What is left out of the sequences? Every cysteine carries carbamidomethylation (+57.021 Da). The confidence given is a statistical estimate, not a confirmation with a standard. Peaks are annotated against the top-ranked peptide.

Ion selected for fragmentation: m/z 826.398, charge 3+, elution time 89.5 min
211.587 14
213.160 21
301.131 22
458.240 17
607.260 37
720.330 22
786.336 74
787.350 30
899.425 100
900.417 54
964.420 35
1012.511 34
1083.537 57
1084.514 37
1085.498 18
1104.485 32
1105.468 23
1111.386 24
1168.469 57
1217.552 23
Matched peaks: 607.260 y5; 720.330 y6; 964.420 y8; 1168.469 y10; 301.131 b2; 786.336 b6; 899.425 b7; 1012.511 b8; 1083.537 b9; 1217.552 y11-CH4SO
Potential peptides:
1. YHELQDIIAILGM[Oxidation]DELSDEEK	probable
Mods: oxidation on M13; Calculated monoisotopic mass: 2476.1679 Da; Residues whose order the peaks leave open: Y1-H2, E3-D6, G12-M13, D14-E15, S17-K21

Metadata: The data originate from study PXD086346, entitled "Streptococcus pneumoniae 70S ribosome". Taxonomy: Streptococcus pneumoniae TIGR4. Proteins were subjected to digestion with trypsin. The instrument was Q Exactive HF.